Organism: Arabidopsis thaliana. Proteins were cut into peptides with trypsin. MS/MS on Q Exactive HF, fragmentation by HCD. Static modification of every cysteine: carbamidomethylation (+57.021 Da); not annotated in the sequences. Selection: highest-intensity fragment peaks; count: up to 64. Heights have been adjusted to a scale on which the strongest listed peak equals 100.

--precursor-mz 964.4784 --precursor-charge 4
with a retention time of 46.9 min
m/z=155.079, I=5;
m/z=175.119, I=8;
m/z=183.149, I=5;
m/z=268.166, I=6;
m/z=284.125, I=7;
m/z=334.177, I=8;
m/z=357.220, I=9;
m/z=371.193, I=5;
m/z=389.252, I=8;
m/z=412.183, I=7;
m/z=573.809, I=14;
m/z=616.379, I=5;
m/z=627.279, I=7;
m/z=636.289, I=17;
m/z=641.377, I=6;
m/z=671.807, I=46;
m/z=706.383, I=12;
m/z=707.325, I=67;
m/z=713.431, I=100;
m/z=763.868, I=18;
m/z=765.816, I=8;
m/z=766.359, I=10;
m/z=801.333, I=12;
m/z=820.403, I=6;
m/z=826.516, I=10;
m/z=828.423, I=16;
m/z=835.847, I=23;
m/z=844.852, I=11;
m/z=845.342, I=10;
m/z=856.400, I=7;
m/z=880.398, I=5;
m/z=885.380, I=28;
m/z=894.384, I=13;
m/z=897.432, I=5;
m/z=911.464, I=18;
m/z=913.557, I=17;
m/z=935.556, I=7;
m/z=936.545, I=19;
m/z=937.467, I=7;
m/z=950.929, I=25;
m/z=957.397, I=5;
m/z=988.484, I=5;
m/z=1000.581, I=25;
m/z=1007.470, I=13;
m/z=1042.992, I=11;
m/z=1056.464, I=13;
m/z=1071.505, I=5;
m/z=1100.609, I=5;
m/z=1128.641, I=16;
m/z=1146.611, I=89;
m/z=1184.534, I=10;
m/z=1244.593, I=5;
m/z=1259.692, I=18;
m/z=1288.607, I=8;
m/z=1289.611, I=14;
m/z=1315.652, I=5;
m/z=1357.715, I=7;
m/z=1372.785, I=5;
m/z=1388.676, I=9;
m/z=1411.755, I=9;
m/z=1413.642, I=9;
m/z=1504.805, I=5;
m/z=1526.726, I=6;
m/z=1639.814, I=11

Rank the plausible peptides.
IHFHDCFVQGCEASVLLAGSASGPGEQSSIPNLTLR (0.99)

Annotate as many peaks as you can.
175.12 → y1
284.13 → internal-PGE
357.22 → y6(2+)
389.25 → y3
412.18 → internal-PGEQ
616.38 → y5
706.38 → y13(2+)
713.43 → y6
765.82 → b12(2+)
801.33 → b13(2+)
826.52 → y7
835.85 → b14-H2O(2+)
844.85 → b14(2+)
885.38 → b15-H2O(2+)
894.38 → b15(2+)
913.56 → y8
950.93 → b16(2+)
957.40 → b7
1000.58 → y9
1007.47 → b17(2+)
1042.99 → b18(2+)
1071.51 → b19(2+)
1128.64 → y10
1184.53 → b9
1411.76 → y13

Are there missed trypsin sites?
Missed sites: 0.

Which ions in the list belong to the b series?
b7, b9, b12, b13, b14, b15, b16, b17, b18 and b19.

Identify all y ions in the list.
y1, y3, y5, y6, y7, y8, y9, y10 and y13.

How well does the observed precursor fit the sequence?
Theory gives m/z 964.4702; the error is then +8.5 ppm.